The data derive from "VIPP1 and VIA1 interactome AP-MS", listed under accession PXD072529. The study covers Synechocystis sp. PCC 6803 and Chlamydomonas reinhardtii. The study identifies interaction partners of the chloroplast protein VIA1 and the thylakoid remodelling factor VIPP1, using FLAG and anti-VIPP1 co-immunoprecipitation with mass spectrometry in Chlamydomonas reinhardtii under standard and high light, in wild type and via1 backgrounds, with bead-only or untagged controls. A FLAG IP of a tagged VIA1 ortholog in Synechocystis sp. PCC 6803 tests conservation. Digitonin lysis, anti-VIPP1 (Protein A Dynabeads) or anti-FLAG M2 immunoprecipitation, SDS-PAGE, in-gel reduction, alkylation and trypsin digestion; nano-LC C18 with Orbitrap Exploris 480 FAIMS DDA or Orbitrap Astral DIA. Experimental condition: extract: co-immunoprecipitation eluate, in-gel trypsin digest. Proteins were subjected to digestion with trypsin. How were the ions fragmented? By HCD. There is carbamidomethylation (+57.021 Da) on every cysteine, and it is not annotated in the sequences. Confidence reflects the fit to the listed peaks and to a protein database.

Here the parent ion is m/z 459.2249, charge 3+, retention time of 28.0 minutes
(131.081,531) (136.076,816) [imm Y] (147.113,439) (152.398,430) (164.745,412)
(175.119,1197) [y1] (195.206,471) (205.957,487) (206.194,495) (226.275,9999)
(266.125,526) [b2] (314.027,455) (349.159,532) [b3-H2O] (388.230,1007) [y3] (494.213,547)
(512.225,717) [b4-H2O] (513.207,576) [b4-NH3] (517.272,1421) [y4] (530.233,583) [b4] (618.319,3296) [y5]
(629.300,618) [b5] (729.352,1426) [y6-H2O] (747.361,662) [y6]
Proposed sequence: QHTYVETENVR
P(correct): 99%
Could also be: none found
Chemical formula: C58H90N18O21; Calculated monoisotopic mass: 1374.6528 Da; Precursor error: +0.1 ppm; Bond coverage: 7 of 10; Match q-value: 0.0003; Taxon: Chlamydomonas reinhardtii; Measured neutral mass: 1374.653 Da; Stretches of unproven order: Q1-H2, T3-Y4, N9-V10